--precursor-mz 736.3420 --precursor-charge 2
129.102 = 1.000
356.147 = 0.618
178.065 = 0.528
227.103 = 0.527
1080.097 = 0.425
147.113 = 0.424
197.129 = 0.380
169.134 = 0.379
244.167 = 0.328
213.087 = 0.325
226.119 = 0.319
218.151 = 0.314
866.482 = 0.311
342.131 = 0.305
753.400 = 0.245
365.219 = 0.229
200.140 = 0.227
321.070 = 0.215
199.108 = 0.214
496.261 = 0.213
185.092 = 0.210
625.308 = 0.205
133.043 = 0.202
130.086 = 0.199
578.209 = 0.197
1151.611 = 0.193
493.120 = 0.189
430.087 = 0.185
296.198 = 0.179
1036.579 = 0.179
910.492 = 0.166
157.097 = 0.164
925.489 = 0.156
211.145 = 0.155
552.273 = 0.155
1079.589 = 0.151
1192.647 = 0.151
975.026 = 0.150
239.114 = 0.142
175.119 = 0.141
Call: C[Carbamidomethyl]C[Carbamidomethyl]S[Formyl]GILKEMFAK
Reliability: fairly confident
PTMs: carbamidomethylation on C1, carbamidomethylation on C2 and formylation on S3 | Formula: C62H102N16O19S3 | Calculated mass: 1470.6669 Da | Mass error: +1.7 ppm | Taxon: Homo sapiens | Precursor neutral mass: 1470.669 Da | Residues the ladder does not order: none
Fragment annotation:
* 147.113 = y1
* 218.151 = y2
* 365.219 = y3
* 496.261 = y4
* 625.308 = y5
* 753.400 = y6
* 866.482 = y7
* 1036.579 = y9
* 1151.611 = y10
* 321.070 = b2
* 493.120 = b4
* 129.102 = y1-H2O
* 130.086 = y1-NH3
* 200.140 = y2-H2O
* 133.043 = a1

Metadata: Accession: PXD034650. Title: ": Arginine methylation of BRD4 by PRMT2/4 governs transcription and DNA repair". The material is from Homo sapiens. The proteins had been digested by trypsin. Which instrument and fragmentation? Orbitrap Fusion Lumos and HCD.